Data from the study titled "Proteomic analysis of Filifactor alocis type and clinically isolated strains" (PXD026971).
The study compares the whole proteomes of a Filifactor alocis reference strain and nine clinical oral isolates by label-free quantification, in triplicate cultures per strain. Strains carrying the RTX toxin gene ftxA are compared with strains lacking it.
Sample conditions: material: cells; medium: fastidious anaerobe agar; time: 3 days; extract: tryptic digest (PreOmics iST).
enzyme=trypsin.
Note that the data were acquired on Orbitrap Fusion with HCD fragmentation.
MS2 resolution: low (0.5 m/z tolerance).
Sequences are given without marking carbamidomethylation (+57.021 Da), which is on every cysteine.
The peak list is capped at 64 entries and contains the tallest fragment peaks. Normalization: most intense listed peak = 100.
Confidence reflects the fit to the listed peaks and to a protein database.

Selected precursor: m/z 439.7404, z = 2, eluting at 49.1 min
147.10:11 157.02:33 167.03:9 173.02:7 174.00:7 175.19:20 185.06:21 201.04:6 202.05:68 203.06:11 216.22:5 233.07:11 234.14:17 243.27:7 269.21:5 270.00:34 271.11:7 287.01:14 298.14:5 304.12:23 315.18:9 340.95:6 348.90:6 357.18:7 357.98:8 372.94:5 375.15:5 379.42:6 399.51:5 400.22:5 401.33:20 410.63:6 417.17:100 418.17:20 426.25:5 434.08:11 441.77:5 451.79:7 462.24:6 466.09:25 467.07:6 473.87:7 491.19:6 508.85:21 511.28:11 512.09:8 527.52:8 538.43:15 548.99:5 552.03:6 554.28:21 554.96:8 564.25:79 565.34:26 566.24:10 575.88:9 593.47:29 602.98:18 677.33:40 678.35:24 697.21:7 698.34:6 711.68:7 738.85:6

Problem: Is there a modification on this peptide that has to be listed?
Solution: No, none.

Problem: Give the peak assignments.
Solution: 175.19 (y1) | 304.12 (y2) | 417.17 (y3) | 564.25 (y4) | 677.33 (y5) | 202.05 (b2) | 315.18 (b3) | 462.24 (b4) | 157.02 (y1-H2O) | 400.22 (y3-NH3) | 185.06 (b2-NH3) | 298.14 (b3-NH3) | 174.00 (a2) | 287.01 (y2-NH3 or a3) | 418.17 (y3 M+1) | 565.34 (y4 M+1)

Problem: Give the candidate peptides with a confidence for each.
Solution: SNLFIER
Chance of being right: 0.99

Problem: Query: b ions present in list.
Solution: b2, b3 and b4.